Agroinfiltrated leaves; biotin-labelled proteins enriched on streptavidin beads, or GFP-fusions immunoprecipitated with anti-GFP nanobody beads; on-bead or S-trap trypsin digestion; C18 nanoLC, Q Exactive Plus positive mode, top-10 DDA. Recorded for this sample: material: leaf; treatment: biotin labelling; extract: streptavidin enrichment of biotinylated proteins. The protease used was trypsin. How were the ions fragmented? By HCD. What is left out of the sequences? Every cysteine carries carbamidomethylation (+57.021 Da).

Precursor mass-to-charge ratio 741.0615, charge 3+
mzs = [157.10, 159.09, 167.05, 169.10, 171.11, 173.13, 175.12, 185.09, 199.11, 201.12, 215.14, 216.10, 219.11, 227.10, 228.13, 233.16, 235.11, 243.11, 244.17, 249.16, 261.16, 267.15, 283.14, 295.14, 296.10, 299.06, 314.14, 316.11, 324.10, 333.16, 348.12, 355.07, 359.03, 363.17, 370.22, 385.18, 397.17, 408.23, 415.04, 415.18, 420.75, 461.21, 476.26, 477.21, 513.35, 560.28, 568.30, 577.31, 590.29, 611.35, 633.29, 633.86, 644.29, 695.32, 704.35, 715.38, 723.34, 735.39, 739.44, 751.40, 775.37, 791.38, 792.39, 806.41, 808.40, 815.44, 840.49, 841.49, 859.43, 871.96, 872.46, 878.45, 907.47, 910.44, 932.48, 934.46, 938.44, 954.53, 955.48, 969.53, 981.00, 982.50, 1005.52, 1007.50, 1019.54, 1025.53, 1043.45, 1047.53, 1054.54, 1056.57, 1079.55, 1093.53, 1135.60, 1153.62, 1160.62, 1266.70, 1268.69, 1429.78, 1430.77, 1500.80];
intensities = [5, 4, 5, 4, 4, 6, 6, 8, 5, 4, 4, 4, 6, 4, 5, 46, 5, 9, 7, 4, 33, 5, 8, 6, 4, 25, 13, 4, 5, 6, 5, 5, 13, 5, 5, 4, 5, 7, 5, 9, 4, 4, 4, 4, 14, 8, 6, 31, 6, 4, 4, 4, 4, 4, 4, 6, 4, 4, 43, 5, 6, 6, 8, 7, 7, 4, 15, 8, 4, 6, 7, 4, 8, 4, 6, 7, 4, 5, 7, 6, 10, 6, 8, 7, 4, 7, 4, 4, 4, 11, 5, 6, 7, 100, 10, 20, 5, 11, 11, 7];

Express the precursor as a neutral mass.
(m/z − 1.00728) × 3 = 2220.163 Da.

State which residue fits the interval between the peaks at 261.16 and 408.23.
The distance between the peaks is 147.07, which fits the residue mass of phenylalanine (F), 147.07.

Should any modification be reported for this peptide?
None to report.

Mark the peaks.
- y4, 513.35
- y6 +PE, 739.44
- y6++, 370.22
- y7 +T, 840.49
- y7++, 420.75
- y8 +E, 969.53
- y9 +S, 1056.57
- y10 +P, 1153.62
- y10++, 577.31
- y11 +L, 1266.70
- y11++, 633.86
- y12 +Y, 1429.78
- y12++, 715.38
- y13 +A, 1500.80
- y15++ +NQ, 871.96
- y16++ +A, 907.47
- y17++ +F, 981.00
- y18++ +F, 1054.54
- b2 +IF, 261.16
- b3 +F, 408.23
- b7, 792.39
- b8 +Y, 955.48
- y8-H2O++, 476.26
- y10-H2O, 1135.60
- y10-H2O++, 568.30
- y14-NH3++, 806.41
- b6-NH3, 704.35
- b7-NH3, 775.37
- b8-NH3, 938.44
- a2, 233.16
- prec-NH3+++, 735.39
- int PS-CO, 157.10
- int TP-CO, 171.11
- int PS, 185.09
- int TP, 199.11
- int FA, 219.11
- int PE, 227.10
- int AY, 235.11
- int NQ, 243.11
- int FF-CO, 267.15
- int FF, 295.14
- int ANQ, 314.14
- int FAN, 333.16
- int QAY, 363.17
- int ANQA, 385.18
- int PSET, 415.18
- int FANQ, 461.21
- int NQAY, 477.21
- y15++ 13C, 872.46
- y12 13C, 1430.77

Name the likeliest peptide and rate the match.
IFFANQAYLPSETPEPLRK (confident)

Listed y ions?
y4, y6, y7, y8, y9, y10, y11, y12, y13, y15, y16, y17 and y18.

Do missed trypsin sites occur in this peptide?
Cleavage did not occur after R18; the total is 1.

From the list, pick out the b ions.
b2, b3, b7 and b8.

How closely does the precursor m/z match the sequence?
The m/z should be 741.0599 in theory, so the error is +2.1 ppm.